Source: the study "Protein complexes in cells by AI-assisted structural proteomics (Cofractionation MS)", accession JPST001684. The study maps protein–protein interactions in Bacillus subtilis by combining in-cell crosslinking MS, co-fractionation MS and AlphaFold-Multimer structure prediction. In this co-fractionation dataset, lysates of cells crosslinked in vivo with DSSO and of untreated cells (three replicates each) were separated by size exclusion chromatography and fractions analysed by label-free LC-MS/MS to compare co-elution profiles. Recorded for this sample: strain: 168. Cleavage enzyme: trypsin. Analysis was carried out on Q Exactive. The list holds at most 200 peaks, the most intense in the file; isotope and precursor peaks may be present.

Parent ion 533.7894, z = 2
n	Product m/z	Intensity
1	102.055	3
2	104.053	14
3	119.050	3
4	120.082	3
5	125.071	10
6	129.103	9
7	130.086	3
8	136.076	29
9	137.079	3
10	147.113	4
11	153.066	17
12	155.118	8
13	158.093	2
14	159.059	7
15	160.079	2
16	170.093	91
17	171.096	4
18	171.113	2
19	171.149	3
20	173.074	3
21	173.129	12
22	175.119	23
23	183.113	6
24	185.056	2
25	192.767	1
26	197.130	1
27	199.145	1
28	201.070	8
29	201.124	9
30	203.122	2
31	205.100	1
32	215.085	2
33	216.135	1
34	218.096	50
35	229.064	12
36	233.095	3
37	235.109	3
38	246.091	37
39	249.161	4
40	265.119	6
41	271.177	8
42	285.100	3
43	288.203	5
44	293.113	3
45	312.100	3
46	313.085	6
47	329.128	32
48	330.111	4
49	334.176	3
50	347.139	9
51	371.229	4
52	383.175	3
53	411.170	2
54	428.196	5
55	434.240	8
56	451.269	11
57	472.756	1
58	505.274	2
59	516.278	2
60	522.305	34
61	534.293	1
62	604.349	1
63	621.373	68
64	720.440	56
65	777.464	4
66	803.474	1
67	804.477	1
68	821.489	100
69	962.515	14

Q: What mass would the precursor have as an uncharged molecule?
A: That works out to 1065.564 Da: (m/z − 1.00728) × 2.

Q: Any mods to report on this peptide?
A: No, none to report.

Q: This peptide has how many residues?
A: The peptide is 9 residues long.

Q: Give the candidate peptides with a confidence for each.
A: NMTVVAYIR (very high)

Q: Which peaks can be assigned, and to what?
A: 104.05 imm(M), 136.08 imm(Y), 137.08 imm(Y) M+1, 158.09 y1-NH3, 171.11 int. VA, 171.15 int. VV-CO, 173.13 int. TV-CO, 175.12 y1, 183.11 int. TV-H2O, 199.15 int. VV, 201.12 int. TV, 205.10 int. MT-CO, 215.09 int. MT-H2O, 218.10 a2, 229.06 b2-NH3, 233.10 int. MT, 235.11 int. AY, 246.09 b2, 271.18 y2-NH3, 288.20 y2, 329.13 b3-H2O, 330.11 b3-NH3, 334.18 int. VAY, 347.14 b3, 371.23 int. TVVA, 428.20 b4-H2O, 434.24 y3-NH3, 451.27 y3, 505.27 y4-NH3, 522.31 y4, 604.35 y5-NH3, 621.37 y5, 720.44 y6, 803.47 y7-H2O, 821.49 y7

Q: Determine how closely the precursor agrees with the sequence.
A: From the calculated m/z, 533.7893, an error of +0.1 ppm follows.